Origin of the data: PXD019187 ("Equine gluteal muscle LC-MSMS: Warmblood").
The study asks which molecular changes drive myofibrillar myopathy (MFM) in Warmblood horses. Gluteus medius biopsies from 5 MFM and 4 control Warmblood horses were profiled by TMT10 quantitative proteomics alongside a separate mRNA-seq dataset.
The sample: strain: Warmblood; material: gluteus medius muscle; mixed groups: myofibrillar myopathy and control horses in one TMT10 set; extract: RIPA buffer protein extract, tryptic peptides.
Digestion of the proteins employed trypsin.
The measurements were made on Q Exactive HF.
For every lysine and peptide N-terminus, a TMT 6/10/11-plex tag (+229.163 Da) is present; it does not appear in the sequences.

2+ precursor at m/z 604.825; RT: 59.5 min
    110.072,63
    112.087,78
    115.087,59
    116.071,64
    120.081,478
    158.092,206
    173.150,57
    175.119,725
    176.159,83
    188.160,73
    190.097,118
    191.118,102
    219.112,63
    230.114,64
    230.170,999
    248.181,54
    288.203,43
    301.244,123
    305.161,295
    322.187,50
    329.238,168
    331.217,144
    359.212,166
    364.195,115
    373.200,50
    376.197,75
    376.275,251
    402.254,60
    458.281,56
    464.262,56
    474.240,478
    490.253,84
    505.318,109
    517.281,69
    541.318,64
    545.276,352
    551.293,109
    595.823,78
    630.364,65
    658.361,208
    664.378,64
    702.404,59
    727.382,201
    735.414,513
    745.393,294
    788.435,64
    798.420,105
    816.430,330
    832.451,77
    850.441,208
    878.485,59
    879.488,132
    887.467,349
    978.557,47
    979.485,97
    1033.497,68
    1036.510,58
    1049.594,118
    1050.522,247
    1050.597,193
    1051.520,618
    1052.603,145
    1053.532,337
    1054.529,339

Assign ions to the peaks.
175.119: y1, 322.187: y2, 464.262: y4, 551.293: y5, 664.378: y6, 735.414: y7, 850.441: y8, 359.212: b1, 474.240: b2, 545.276: b3, 658.361: b4, 745.393: b5, 816.430: b6, 887.467: b7, 158.092: y1-NH3, 305.161: y2-NH3, 376.197: y3-NH3, 727.382: b5-H2O, 798.420: b6-H2O, 331.217: a1, 517.281: a3, 630.364: a4, 788.435: a6, 595.823: p-H2O++, 191.118: int. AF-CO, 219.112: int. AF, 230.114: int. SAA, 112.087: imm(R-NH3), 120.081: imm(F), 230.170: tag ion

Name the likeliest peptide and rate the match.
EDAISAAFR [0.99]

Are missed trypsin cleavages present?
Count: 0.